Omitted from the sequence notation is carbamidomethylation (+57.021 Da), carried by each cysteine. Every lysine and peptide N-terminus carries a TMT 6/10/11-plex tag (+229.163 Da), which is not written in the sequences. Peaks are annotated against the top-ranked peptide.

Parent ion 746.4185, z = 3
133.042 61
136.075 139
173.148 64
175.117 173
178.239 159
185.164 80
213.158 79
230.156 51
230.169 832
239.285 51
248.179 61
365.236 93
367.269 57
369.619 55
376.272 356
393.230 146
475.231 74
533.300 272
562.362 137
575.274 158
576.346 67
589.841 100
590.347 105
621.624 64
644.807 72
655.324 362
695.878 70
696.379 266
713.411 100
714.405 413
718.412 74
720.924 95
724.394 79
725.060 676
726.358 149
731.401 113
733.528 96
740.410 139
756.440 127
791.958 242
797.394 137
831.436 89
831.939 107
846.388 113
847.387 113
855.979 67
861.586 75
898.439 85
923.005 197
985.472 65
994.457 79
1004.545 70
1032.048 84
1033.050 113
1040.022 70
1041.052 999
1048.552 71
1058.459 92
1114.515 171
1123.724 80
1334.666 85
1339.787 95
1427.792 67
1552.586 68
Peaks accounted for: 376.272 = y1; 733.528 = y2; 367.269 = y2 2+; 861.586 = y3; 1123.724 = y5; 562.362 = y5 2+; 1339.787 = y7; 720.924 = y8 2+; 756.440 = y9 2+; 791.958 = y10 2+; 923.005 = y12 2+; 393.230 = b1; 655.324 = b3; 726.358 = b4; 797.394 = b5; 898.439 = b6; 985.472 = b7; 1114.515 = b8; 365.236 = a1; 740.410 = p-H2O 3+; 136.075 = imm Y; 230.169 = cleaved tag
ID: YFDAATSEYVQKK, probability 0.99
Modifications: only the fixed ones
Precursor mass error: -0.5 ppm
Explained intensity: 40%
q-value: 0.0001
Observed mass: 2236.234 Da

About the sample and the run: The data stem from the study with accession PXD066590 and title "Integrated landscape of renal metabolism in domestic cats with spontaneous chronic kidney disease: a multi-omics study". This one is from Felis catus. The enzyme used for digestion was trypsin. The spectra were recorded on Orbitrap Fusion Lumos.